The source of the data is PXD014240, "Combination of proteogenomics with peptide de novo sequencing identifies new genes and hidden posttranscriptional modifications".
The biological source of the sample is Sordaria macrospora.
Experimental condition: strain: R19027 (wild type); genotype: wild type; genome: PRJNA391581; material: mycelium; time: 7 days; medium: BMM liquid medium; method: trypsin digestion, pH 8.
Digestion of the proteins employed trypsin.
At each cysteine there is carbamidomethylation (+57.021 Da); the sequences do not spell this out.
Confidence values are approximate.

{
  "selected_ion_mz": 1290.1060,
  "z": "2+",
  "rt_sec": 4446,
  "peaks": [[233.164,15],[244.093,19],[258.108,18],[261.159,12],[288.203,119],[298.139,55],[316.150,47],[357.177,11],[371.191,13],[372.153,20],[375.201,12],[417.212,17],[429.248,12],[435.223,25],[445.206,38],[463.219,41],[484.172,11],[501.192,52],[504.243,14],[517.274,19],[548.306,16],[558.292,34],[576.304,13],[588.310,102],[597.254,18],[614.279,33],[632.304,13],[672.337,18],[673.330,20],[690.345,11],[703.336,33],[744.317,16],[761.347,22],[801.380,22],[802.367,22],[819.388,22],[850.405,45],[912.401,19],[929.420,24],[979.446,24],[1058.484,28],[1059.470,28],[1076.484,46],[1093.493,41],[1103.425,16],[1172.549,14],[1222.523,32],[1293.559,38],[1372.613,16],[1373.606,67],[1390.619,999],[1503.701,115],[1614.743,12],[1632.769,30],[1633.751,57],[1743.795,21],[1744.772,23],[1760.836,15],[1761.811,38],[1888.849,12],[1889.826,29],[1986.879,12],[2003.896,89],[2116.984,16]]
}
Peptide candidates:
1. ESVFINEQEIPAENEFDANDLR (probable, 90%)
Modifications: none | Error: +5.9 ppm | Intensity explained: 89% | Bond coverage: 17 of 21 | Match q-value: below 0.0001 | Protein: N-acetyltransferase domain-containing protein (SMACR_08179, A0A8S8ZNY6) | Stretches of unproven order: E1-V3, N19-D20, L21-R22
Assignments:
1390.619	y12+
288.203	y2+
1503.701	y13+
588.310	y5+
2003.896	y17+
1373.606	y12-NH3+
298.139	b3-H2O+
501.192	internal NEQE
316.150	b3+
1076.484	b9+
850.405	y7+
1093.493	y9+
463.219	b4+
445.206	b4-H2O+
1293.559	y11+
558.292	b5-H2O+
703.336	y6+
1222.523	y10+
1632.769	y14+
1889.826	y16+
1059.470	b9-NH3+
1058.484	b9-H2O+
435.223	a4+
929.420	b8-H2O+
979.446	y8+
802.367	b7-NH3+
819.388	b7+
801.380	b7-H2O+
1743.795	y15-NH3+
673.330	b6-NH3+
372.153	internal NEQ
244.093	internal NE
517.274	y4+
672.337	b6-H2O+
258.108	internal EQ
1372.613	y12-H2O+
2116.984	y18+
548.306	a5+
233.164	internal FI-CO
1172.549	b10-NH3+
504.243	internal FINE
371.191	internal QEI
576.304	b5+
375.201	internal FIN
1986.879	y17-NH3+
261.159	internal FI
1614.743	y14-H2O+
690.345	b6+
357.177	internal INE